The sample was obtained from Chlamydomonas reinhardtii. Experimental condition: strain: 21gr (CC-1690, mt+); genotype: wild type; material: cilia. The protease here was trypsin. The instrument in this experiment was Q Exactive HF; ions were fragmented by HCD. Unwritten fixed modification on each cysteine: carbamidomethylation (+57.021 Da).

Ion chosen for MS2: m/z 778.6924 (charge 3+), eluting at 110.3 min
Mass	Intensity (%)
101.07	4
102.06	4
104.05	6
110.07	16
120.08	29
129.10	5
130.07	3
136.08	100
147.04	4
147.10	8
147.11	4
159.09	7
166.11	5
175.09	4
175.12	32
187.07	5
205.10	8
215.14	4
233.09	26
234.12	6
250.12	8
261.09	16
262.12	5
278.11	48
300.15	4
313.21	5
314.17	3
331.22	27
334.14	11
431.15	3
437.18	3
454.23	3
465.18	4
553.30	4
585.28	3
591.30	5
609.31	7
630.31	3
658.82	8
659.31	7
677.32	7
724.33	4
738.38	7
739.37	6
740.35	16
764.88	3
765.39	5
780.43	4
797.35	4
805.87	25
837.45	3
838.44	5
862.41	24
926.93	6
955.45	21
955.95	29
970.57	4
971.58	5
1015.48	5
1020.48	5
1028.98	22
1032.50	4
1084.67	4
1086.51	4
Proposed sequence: YNFGEIMYGGHIVEDYDRR (confidence 0.99)
PTMs: none | Chemical formula: C104H148N28O32S | Error: +0.8 ppm | Matched intensity: 76% | Cleavages seen: 12 of 18 | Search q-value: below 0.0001 | Measured neutral mass: 2333.055 Da | Order not shown by the fragments: Y1-N2, G10-E14, Y16-D17
Annotated peaks: 175.12 = y1+ +R; 331.22 = y2+ +R; 166.11 = y2++; 609.31 = y4+ +YD; 630.31 = y10++; 658.82 = y11++ +G; 740.35 = y12++ +Y; 862.41 = y14++ +IM; 926.93 = y15++ +E; 955.45 = y16++ +G; 1028.98 = y17++ +F; 278.11 = b2+ +YN; 724.33 = b6+; 805.87 = b14++; 313.21 = y2-H2O+; 591.30 = y4-H2O+; 1020.48 = y17-NH3++; 261.09 = b2-NH3+; 465.18 = b4-NH3+; 797.35 = b14-NH3++; 250.12 = a2+; 187.07 = GE internal; 205.10 = FG internal; 234.12 = NF-CO internal; 262.12 = NF internal; 300.15 = GEI internal; 334.14 = FGE internal; 102.06 = E immonium; 104.05 = M immonium; 110.07 = H immonium; 120.08 = F immonium; 136.08 = Y immonium; 955.95 = y16++ isotope